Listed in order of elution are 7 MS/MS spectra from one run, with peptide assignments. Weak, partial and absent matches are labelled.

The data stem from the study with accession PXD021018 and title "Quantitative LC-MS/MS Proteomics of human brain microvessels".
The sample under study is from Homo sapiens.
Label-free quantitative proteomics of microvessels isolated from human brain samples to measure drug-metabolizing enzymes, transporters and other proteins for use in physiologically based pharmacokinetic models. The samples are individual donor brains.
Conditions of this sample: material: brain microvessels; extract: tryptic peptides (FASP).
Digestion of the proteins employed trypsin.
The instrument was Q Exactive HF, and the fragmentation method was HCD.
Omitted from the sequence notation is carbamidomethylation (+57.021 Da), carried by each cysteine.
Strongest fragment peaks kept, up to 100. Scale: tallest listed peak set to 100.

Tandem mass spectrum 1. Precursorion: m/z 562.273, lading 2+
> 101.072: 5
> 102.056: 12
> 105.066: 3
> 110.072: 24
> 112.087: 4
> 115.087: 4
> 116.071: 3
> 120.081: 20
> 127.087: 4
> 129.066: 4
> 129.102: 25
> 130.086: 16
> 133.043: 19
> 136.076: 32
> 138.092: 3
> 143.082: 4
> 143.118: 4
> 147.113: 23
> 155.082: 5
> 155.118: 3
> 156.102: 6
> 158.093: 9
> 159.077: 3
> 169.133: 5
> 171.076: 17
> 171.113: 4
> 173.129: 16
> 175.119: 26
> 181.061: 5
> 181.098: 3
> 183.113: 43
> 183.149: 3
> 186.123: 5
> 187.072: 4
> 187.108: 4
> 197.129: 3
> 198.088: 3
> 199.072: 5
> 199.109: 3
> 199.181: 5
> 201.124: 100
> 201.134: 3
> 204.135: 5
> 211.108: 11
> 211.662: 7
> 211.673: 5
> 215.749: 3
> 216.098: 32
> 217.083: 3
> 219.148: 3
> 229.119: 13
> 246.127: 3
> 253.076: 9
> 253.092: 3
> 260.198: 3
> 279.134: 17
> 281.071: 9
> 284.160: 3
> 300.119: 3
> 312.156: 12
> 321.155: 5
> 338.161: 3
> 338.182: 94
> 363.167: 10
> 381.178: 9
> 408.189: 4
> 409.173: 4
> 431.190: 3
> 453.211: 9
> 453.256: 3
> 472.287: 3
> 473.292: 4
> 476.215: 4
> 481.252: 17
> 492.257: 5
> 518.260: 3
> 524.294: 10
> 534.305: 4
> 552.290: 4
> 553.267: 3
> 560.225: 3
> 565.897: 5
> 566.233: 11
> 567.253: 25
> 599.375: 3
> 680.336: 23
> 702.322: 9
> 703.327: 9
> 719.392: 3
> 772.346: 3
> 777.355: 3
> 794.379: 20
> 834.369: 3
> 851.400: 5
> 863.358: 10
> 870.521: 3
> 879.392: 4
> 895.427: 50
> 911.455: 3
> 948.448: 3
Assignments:
175.119,y1+ +R
338.182,y2+ +Y
453.211,y3+ +D
567.253,y4+ +N
680.336,y5+ +L
794.379,y6+ +N
895.427,y7+ +T
229.119,b2+ +EV
158.093,y1-NH3+
321.155,y2-NH3+
777.355,y6-NH3+
211.108,b2-H2O+
312.156,b3-H2O+
102.056,a1+
201.124,a2+
553.267,precursor-H2O++
198.088,int TN-H2O
216.098,int TN
112.087,imm(R-NH3)
136.076,imm(Y)
Possible sequences:
  EVTNLNDYR: firm, 99%
PTMs: none
Elemental formula: C47H74N14O18
Termini: one end was not made by the enzyme

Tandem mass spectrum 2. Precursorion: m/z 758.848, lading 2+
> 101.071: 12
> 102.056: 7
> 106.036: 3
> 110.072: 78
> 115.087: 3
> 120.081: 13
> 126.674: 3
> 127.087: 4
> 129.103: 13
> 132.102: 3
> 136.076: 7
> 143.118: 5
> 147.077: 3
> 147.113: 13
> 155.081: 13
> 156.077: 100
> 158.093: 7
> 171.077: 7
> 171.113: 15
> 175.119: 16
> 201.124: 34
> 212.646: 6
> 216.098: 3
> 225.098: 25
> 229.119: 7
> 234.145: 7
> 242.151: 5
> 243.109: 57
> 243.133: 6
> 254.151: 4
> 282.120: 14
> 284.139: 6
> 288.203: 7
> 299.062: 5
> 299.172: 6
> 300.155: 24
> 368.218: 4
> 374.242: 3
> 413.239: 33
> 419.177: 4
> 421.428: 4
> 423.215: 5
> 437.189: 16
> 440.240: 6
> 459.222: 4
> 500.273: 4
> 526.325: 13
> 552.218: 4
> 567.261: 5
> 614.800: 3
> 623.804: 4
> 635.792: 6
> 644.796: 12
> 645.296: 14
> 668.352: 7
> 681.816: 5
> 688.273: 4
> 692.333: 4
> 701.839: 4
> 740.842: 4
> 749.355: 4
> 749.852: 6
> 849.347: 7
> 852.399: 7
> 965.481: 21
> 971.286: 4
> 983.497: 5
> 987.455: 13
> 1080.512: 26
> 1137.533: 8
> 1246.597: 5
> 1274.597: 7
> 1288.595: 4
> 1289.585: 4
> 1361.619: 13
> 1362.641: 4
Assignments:
156.077,y1+ +H
243.109,y2+ +S
437.189,y4+ +GH
552.218,y5+ +D
849.347,y8+ +PAE
1288.595,y11+ +PWR
644.796,y11++
229.119,b2+ +DL
668.352,b5+ +PWR
965.481,b8+ +PAE
1080.512,b9+ +D
1137.533,b10+ +G
1274.597,b11+ +H
1361.619,b12+ +S
225.098,y2-H2O+
419.177,y4-H2O+
635.792,y11-H2O++
692.333,y12-H2O++
201.124,a2+
1246.597,a11+
749.852,precursor-H2O++
282.120,int GHS
284.139,int PW
440.240,int PWR
102.056,imm(E)
110.072,imm(H)
645.296,y11++ isotope
Possible sequences:
  DLPWRPAEDGHSH: firm, 99%
PTMs: none
Elemental formula: C66H93N21O21
Protein match: Laminin subunit beta-2 (LAMB2, P55268)
Termini: one end was not made by the enzyme

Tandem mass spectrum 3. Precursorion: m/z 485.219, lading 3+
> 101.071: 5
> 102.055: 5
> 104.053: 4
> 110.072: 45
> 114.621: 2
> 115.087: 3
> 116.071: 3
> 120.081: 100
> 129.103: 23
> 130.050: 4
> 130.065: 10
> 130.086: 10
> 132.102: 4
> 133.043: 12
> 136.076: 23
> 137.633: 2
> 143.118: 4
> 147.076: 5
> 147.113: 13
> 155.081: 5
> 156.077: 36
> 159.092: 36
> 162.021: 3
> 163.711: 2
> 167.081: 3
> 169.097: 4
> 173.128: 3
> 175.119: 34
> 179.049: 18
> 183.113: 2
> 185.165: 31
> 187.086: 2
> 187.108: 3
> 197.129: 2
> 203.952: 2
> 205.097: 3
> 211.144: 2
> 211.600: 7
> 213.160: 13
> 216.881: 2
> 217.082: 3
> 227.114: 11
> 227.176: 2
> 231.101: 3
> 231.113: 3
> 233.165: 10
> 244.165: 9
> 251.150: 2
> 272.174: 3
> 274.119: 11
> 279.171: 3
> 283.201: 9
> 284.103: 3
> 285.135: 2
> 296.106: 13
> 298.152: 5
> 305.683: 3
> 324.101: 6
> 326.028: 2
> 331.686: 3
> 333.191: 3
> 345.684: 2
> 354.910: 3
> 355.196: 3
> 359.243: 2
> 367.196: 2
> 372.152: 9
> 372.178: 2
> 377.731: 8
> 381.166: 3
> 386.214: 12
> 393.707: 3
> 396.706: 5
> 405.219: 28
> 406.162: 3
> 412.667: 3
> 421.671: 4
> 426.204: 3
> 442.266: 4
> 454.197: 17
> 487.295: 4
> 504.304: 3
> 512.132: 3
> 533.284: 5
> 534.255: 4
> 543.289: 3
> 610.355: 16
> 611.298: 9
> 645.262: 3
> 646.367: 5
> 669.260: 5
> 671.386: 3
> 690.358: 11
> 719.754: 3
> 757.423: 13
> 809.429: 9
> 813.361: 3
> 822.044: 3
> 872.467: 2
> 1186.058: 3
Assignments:
156.077,y1+ +H
227.114,y2+ +A
298.152,y3+ +A
645.262,y6+ +TDM
405.219,b3+ +KFE
534.255,b4+ +E
406.162,int FEE
101.071,imm(Q)
102.055,imm(E)
104.053,imm(M)
110.072,imm(H)
120.081,imm(F)
Possible sequences:
  KFEEFQTDMAAH: tentative, 50%

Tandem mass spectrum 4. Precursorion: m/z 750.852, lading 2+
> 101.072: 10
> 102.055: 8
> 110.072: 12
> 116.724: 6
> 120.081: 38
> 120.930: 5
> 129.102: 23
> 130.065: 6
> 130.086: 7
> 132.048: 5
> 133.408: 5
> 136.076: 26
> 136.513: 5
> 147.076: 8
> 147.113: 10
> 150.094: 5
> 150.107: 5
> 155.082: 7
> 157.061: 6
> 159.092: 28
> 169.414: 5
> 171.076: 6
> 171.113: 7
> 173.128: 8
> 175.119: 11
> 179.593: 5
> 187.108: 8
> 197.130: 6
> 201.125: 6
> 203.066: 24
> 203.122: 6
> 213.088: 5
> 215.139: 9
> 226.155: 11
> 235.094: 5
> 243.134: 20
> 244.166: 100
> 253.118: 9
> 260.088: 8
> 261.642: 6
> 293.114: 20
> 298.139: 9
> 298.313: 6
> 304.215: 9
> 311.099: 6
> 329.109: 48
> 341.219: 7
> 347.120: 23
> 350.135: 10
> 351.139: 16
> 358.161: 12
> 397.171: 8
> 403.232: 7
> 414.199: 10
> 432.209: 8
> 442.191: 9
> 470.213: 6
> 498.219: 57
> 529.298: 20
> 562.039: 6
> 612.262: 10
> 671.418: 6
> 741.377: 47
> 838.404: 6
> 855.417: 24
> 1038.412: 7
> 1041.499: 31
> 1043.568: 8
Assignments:
147.113,y1+ +K
244.166,y2+ +P
529.298,y5+ +GID
741.377,y7+ +PD
855.417,y8+ +N
1041.499,y9+ +W
203.066,b2+ +SD
260.088,b3+ +G
347.120,b4+ +S
129.102,y1-H2O+
130.086,y1-NH3+
226.155,y2-H2O+
329.109,b4-H2O+
442.191,b5-H2O+
171.113,int GI
173.128,int SI-CO
201.125,int SI
213.088,int PD
498.219,int PDGID
159.092,imm(W)
Possible sequences:
  SDGSIWNPDGIDPK: firm, 99%
PTMs: none
Elemental formula: C65H97N17O24
Termini: one end was not made by the enzyme

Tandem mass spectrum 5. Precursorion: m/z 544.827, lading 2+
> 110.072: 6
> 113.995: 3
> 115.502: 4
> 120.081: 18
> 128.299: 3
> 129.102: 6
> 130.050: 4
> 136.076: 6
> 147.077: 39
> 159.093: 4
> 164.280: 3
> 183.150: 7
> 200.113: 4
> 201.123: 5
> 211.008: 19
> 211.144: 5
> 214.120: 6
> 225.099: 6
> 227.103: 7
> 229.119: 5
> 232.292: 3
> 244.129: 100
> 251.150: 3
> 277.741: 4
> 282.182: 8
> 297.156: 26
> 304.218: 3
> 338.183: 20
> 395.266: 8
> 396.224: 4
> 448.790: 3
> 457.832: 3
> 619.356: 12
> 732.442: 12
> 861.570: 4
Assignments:
147.077,y1+ +Q
244.129,y2+ +P
225.099,b2+ +SH
338.183,b3+ +L
619.356,b6+ +PLA
732.442,b7+ +L
130.050,y1-NH3+
227.103,y2-NH3+
183.150,int LP-CO
211.144,int LP
251.150,int HL
282.182,int PLA
395.266,int LPLA
110.072,imm(H)
Possible sequences:
  SHLPLALLPQ: firm, 99%
PTMs: none
Elemental formula: C51H85N13O13
Protein match: Sulfotransferase 1A3 (SULT1A3, P0DMM9)
Termini: one end was not made by the enzyme

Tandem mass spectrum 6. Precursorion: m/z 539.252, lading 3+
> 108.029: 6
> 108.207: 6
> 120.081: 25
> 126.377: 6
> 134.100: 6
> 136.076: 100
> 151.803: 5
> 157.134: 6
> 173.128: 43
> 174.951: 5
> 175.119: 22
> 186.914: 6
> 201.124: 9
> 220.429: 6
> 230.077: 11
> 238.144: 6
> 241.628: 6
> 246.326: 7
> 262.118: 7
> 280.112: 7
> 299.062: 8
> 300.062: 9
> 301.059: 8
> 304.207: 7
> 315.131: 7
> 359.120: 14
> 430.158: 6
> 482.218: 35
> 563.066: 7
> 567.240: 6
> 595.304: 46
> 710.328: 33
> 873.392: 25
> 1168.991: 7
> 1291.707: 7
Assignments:
175.119,y1+ +R
482.218,y3+ +CF
595.304,y4+ +I
710.328,y5+ +D
873.392,y6+ +Y
201.124,b2+ +SI
173.128,a2+
230.077,int DN
315.131,int NEA
359.120,int DNE
430.158,int DNEA
120.081,imm(F)
136.076,imm(Y)
Possible sequences:
  SIDNEALYDICFR: firm, 99%
PTMs: only the fixed ones
Elemental formula: C70H106N18O24S
Protein match: Tubulin beta-2A chain (TUBB2A, Q13885)
Termini: one end was not made by the enzyme

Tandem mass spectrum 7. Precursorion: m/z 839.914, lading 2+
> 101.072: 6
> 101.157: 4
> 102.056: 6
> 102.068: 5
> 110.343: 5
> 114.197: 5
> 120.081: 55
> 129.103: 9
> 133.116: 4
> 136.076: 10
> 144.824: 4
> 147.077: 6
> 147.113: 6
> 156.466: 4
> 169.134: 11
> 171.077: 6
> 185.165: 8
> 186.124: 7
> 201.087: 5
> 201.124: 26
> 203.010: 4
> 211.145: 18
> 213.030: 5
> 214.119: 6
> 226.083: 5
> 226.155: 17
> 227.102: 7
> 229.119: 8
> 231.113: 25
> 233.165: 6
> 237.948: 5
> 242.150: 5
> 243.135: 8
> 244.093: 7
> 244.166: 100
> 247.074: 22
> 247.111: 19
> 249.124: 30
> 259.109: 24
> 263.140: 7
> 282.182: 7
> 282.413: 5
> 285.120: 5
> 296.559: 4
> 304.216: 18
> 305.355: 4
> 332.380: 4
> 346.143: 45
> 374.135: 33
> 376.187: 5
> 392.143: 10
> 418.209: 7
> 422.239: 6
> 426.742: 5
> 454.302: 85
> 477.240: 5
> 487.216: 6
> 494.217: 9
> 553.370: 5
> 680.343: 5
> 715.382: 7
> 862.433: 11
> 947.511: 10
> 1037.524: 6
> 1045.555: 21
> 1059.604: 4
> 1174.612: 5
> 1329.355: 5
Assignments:
147.113,y1+ +K
244.166,y2+ +P
454.302,y4+ +PL
553.370,y5+ +V
1045.555,y9+
392.143,b3+ +EFD
129.103,y1-H2O+
226.155,y2-H2O+
259.109,b2-H2O+
374.135,b3-H2O+
487.216,b4-H2O+
102.056,a1+
249.124,a2+
201.087,int EA
201.124,int DL-CO
211.145,int PL
229.119,int DL
243.135,int LE
263.140,int YV
376.187,int FDL
120.081,imm(F)
136.076,imm(Y)
Possible sequences:
  EFDLEAEEYVPLPK: firm, 99%
PTMs: none
Elemental formula: C78H115N15O26
Protein match: RuvB-like 1 (RUVBL1, Q9Y265)
Termini: one end was not made by the enzyme